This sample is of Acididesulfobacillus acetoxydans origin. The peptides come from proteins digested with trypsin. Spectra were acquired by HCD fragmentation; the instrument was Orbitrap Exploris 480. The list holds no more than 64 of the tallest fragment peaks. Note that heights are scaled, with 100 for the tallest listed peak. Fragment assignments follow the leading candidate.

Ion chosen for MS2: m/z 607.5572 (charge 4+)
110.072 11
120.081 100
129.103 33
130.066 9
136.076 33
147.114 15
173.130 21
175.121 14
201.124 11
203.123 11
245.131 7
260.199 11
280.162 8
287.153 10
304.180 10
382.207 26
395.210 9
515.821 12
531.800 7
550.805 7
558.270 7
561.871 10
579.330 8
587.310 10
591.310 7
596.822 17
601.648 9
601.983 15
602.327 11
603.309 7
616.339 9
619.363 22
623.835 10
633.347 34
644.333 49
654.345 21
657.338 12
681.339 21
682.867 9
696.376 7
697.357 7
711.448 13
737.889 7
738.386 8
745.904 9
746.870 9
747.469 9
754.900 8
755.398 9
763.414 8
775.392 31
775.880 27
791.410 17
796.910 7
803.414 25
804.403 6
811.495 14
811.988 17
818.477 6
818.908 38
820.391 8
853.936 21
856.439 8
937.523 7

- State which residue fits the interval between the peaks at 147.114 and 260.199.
  The peaks are 113.085 apart, matching leucine or isoleucine (L/I) with residue mass 113.084.

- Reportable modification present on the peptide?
  The answer is no.

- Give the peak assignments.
  y1 = 147.114 | y2 = 260.199 | y10^2 = 596.822 | y11^2 = 654.345 | y13^2 = 746.870 | y14^2 = 775.392 | y15^2 = 818.908 | b2 = 304.180 | b3^2 = 201.124 | b4 = 587.310 | b5 = 644.333 | b6 = 791.410 | y1-18 = 129.103 | b2-17 = 287.153 | a5 = 616.339 | a6 = 763.414 | p-17^4 = 603.309 | Imm-F = 120.081

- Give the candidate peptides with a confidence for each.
  FRPWGFSGGQDGSRNEFEILK
P(correct): 99%

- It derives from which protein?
  Hydantoin utilization protein B (DEACI_1482, A0A8S0W7J1), residues 477 to 497.

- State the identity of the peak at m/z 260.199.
  It is y2 at m/z 260.199: the last 2 residues (LK), charge 1+.

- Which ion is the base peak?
  Ion Imm-F is the peak at m/z 120.081: the immonium ion of phenylalanine.

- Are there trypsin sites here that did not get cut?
  1 found, after R14.